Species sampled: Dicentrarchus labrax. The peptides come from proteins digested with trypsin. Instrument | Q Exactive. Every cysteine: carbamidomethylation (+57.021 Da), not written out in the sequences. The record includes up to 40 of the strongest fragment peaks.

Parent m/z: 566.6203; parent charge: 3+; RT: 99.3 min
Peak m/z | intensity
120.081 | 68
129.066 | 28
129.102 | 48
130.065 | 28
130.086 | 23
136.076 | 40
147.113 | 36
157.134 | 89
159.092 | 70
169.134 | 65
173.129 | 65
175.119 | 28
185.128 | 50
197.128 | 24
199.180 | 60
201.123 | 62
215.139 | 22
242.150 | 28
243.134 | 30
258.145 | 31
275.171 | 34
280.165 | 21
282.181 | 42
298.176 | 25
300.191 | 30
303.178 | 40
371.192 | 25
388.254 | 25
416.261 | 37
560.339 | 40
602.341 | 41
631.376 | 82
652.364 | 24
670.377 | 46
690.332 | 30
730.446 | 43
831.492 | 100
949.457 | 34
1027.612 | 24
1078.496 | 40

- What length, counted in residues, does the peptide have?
  Number of residues: 15.

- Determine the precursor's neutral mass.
  The value is 1696.839 Da, the product of (m/z − 1.00728) and 3.

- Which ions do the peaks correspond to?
  y1 (175.119), y3 (303.178), y4 (416.261), y5 (602.341), y8 (949.457), y9 (1078.496), b2 (185.128), a2 (157.134), internal LAG (242.150), immonium W (159.092)

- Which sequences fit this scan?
  1. ALANLHESMEWLAGR (high)
Further peaks fit a co-eluting peptide: LSVLEQPVTVATAIQK (3+), giving y1 (147.113), b2 (201.123), y2 (275.171), b3 (300.191), y3 (388.254), y5 (560.339), y6 (631.376), b6 (670.377), y7 (730.446), y8 (831.492), y10 (1027.612)